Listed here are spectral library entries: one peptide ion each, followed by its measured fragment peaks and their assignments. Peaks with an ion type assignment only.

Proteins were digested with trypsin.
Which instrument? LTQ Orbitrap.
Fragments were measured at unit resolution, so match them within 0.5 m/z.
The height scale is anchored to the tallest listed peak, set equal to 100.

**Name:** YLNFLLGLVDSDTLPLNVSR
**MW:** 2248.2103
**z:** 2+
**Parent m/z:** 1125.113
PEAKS
685.43 100 "y6"
686.43 15 "y6 isotope"
798.57 11 "y7"
899.58 2 "y8"
917.49 2 "b8-NH3"
918.60 1 "b8-NH3 isotope"
1014.61 4 "y9"
1033.52 7 "b9"
1034.39 1 "b9 isotope"
1101.61 6 "y10"
1116.46 34 "parent-H2O++"
1216.67 8 "y11"
1235.69 1 "b11"
1315.85 5 "y12"
1316.73 2 "y12 isotope"
1451.77 7 "b13"
1452.86 1 "b13 isotope"
1546.79 16 "b14-H2O"
1547.75 15 "b14-H2O isotope"
1564.86 55 "b14"
1565.72 25 "b14 isotope"
1775.02 1 "b16"
1988.19 6 "b18"
1989.30 2 "b18 isotope"
Match confidence: 0.99

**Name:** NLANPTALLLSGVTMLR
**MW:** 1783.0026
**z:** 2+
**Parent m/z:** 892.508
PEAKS
419.45 20 "y3"
520.47 47 "y4"
619.52 20 "y5"
676.42 65 "y6"
743.53 17 "y14++"
763.62 64 "y7"
876.61 41 "y8"
877.72 23 "y8 isotope"
883.02 100 "parent-H2O++"
908.42 24 "b9"
971.61 22 "y9-H2O"
989.71 17 "y9"
1021.68 62 "b10"
1090.59 12 "b11-H2O"
1108.73 86 "b11"
1109.84 15 "b11 isotope"
1165.67 26 "b12"
1264.75 37 "b13"
1366.03 22 "b14"
1371.84 97 "y13"
1373.00 10 "y13 isotope"
1485.83 38 "y14"
1496.80 18 "b15"
1591.93 10 "b16-H2O"
1609.83 15 "b16"
Match confidence: 0.99